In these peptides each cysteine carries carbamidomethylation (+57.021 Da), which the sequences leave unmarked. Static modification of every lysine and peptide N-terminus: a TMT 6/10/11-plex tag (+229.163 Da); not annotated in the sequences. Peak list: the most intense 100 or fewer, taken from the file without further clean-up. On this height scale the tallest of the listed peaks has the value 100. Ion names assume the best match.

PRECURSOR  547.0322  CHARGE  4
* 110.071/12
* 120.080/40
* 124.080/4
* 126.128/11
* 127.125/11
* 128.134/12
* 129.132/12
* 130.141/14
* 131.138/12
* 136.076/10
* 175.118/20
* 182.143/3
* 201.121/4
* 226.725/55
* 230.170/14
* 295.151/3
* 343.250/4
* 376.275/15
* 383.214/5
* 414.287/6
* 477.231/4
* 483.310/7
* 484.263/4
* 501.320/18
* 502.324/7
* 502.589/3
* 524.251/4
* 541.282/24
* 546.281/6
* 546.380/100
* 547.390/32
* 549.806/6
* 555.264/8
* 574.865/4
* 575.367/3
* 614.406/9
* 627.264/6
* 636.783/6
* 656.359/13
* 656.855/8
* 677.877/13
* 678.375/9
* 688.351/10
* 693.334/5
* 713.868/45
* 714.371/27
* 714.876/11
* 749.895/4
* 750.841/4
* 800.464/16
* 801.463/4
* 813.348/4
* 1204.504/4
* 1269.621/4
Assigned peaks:
120.080  immonium F
541.282  y_5
175.118  y_1
501.320  b_3
800.464  b_6
130.141  reporter
230.170  intact tag
129.132  reporter
131.138  reporter
110.071  immonium H
128.134  reporter
127.125  reporter
126.128  reporter
688.351  y_6
136.076  immonium Y
614.406  b_4
555.264  y_10++
483.310  b_3-H2O
502.324  b_3 iso1
414.287  b_2
636.783  y_11++
693.334  y_12++
383.214  y_3
484.263  y_4
750.841  y_13++
524.251  y_5-NH3
343.250  b_1
201.121  int SL
801.463  b_6 iso1
295.151  y_2-NH3
Interpretation: LASLADLYVNDAFGTAHR plus a sodium ion in place of a proton (+21.982 Da), site not determined (good, 90%)
Observed mass: 2184.100 Da

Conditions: The sample is from Arabidopsis thaliana. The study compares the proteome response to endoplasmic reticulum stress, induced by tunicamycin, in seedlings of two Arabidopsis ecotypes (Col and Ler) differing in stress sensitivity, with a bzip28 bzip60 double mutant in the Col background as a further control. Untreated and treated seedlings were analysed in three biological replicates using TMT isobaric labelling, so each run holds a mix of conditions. Sample conditions: material: whole seedlings. The digest was prepared with trypsin. Note that the data were acquired on Q Exactive with HCD fragmentation.